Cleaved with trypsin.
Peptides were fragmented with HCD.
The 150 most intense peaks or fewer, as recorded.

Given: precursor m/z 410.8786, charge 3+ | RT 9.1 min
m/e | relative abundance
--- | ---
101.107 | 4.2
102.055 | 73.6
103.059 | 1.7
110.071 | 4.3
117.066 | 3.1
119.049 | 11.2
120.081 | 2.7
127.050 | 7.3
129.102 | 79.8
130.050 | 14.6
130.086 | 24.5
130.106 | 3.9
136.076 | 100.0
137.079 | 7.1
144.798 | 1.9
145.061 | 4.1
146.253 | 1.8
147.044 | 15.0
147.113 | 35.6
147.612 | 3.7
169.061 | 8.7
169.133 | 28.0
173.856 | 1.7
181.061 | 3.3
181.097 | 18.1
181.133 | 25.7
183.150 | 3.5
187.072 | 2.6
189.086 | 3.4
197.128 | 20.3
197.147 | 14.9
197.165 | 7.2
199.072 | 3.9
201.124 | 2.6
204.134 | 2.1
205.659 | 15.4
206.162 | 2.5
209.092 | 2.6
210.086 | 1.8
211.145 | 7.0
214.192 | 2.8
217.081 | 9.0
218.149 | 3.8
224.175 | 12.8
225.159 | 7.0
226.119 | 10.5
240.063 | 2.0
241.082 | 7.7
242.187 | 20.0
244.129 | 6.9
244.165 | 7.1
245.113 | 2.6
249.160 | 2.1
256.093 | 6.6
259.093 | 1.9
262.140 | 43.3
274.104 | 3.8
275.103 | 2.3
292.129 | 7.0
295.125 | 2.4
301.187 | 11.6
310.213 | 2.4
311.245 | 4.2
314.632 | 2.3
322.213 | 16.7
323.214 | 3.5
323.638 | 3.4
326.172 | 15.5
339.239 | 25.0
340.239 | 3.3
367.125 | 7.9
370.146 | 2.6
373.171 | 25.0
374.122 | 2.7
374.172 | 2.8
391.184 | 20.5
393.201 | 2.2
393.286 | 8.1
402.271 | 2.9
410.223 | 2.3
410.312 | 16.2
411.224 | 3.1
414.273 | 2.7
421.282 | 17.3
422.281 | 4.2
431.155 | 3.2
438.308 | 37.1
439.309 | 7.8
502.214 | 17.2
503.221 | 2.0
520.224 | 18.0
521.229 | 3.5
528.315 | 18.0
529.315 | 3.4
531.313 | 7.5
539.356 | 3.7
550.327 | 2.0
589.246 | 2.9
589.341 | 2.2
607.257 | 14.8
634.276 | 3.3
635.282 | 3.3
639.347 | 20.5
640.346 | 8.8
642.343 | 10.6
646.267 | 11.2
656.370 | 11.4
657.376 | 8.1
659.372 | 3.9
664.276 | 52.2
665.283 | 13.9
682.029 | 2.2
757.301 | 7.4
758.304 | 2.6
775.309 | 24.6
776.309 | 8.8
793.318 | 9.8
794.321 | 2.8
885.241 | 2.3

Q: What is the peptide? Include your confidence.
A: KLPVEGSEEDK 99%

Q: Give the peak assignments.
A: 147.113 is y1, 262.140 is y2, 391.184 is y3, 520.224 is y4, 607.257 is y5, 664.276 is y6, 793.318 is y7, 242.187 is b2, 339.239 is b3, 438.308 is b4, 129.102 is y1-H2O, 130.086 is y1-NH3, 244.129 is y2-H2O, 245.113 is y2-NH3, 373.171 is y3-H2O, 502.214 is y4-H2O, 589.246 is y5-H2O, 295.125 is y5-H2O 2+, 646.267 is y6-H2O, 323.638 is y6-H2O 2+, 775.309 is y7-H2O, 224.175 is b2-H2O, 225.159 is b2-NH3, 322.213 is b3-NH3, 421.282 is b4-NH3, 211.145 is b4-NH3 2+, 550.327 is b5-NH3, 101.107 is a1, 214.192 is a2, 311.245 is a3, 410.312 is a4, 256.093 is internal EGS-H2O, 274.104 is internal EGS, 310.213 is internal LPV, 326.172 is internal PVE, 102.055 is imm E, 103.059 is imm E 13C, 130.106 is y1-H2O 13C, 323.214 is b3-NH3 13C, 340.239 is b3 13C, 374.172 is y3-H2O 13C, 422.281 is b4-NH3 13C, 439.309 is b4 13C, 503.221 is y4-H2O 13C, 521.229 is y4 13C, 665.283 is y6 13C, 776.309 is y7-H2O 13C, 794.321 is y7 13C

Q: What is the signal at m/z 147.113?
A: The m/z 147.113 peak is y1, meaning the last residue (K), charge 1+.

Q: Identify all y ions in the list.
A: y1, y2, y3, y4, y5, y6 and y7.